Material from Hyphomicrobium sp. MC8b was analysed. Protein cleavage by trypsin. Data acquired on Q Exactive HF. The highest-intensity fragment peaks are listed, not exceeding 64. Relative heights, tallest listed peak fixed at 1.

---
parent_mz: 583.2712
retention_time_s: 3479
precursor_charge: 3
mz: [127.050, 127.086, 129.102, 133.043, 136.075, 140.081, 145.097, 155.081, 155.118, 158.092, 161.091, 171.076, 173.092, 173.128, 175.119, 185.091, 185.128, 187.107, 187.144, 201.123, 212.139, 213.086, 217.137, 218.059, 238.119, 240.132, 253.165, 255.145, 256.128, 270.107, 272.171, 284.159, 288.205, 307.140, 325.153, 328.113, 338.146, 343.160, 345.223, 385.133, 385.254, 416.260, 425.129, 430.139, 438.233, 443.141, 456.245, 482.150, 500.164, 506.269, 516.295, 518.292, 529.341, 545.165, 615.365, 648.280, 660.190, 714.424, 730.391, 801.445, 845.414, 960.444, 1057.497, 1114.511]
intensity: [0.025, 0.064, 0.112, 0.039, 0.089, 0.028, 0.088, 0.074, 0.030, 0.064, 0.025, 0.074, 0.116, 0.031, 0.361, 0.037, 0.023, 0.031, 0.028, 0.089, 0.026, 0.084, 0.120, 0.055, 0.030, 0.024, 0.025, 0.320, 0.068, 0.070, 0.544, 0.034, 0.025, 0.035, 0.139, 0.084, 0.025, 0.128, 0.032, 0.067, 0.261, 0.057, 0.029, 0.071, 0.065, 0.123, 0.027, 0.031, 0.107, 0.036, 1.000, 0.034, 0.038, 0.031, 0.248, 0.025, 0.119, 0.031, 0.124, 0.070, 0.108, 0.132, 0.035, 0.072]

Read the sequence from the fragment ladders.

Precursor m/z 583.2712, charge 3+, neutral mass 1746.792 Da.

The y ions, taken from the C-terminus, build up from water plus a proton (19.018):
y1 175.119: +156.101 = R
y2 272.171: +97.052 = P
y3 385.254: +113.083 = L/I
y4 516.295: +131.041 = M
y5 615.365: +99.070 = V
y6 730.391: +115.026 = D
y7 845.414: +115.023 = D
y8 960.444: +115.030 = D
y9 1057.497: +97.053 = P
y10 1114.511: +57.014 = G
How far from the last y ion to MH+? 633.29 = a gap that this step does not resolve

So far the sequence reads (633.29 Da)GPDDDVMLPR, with masses in place of the unread parts. Leu and Ile weigh the same, so both are written L.

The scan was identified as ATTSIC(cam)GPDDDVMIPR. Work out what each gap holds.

ATTSIC(cam) accounts for the 633.29 gap (calc. 633.279).
Its calculated mass is 1746.792 Da, and the precursor gives 1746.792.

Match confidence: firm, 99%
Peak assignments: [(516.295, "y4"), (272.171, "y2"), (175.119, "y1"), (255.145, "y2-17"), (385.254, "y3"), (615.365, "y5"), (960.444, "y8"), (343.160, "b4-18"), (730.391, "y6"), (443.141, "internal PDDD"), (173.092, "b2"), (845.414, "y7"), (201.123, "internal SI"), (145.097, "a2"), (213.086, "internal PD"), (328.113, "internal PDD"), (155.081, "b2-18"), (1114.511, "y10"), (430.139, "internal C(cam)GPD"), (270.107, "internal GPD"), (256.128, "b3-18"), (385.133, "internal GPDD"), (158.092, "y1-17"), (218.059, "internal C(cam)G"), (133.043, "immonium C(cam)"), (185.091, "internal PD-28"), (1057.497, "y9"), (173.128, "internal SI-28"), (456.245, "b5-18")]